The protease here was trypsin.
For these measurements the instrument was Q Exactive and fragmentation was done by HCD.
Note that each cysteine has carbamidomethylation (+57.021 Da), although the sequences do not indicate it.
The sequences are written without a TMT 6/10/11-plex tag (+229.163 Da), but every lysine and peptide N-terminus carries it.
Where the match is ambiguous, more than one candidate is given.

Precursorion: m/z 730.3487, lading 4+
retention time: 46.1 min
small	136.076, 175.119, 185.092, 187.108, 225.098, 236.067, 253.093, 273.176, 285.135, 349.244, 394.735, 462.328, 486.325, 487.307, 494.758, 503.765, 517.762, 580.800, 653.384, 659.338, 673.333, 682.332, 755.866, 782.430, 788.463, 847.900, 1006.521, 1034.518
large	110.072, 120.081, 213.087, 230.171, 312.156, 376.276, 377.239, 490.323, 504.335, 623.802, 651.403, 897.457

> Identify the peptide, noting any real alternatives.
FIYEN[+0.9840]HPDVFSDSSM[+15.9949]DHFQK
Certainty: 99%

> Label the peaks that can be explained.
110.072 [H immonium], 120.081 [F immonium], 136.076 [Y immonium], 185.092 [internal-PD-CO], 213.087 [internal-PD], 225.098 [internal-N[+0.9840]H-CO], 230.171 [intact tag], 253.093 [internal-N[+0.9840]H], 285.135 [internal-HF], 312.156 [internal-PDV], 349.244 [a1], 376.276 [y1], 377.239 [b1], 394.735 [y4^2], 462.328 [a2], 486.325 [y2-H2O], 487.307 [y2-NH3], 490.323 [b2], 504.335 [y2], 517.762 [b6^2], 623.802 [b8^2], 651.403 [y3], 653.384 [b3], 673.333 [b9^2], 782.430 [b4], 788.463 [y4], 847.900 [b12^2], 897.457 [b5], 1006.521 [a6], 1034.518 [b6]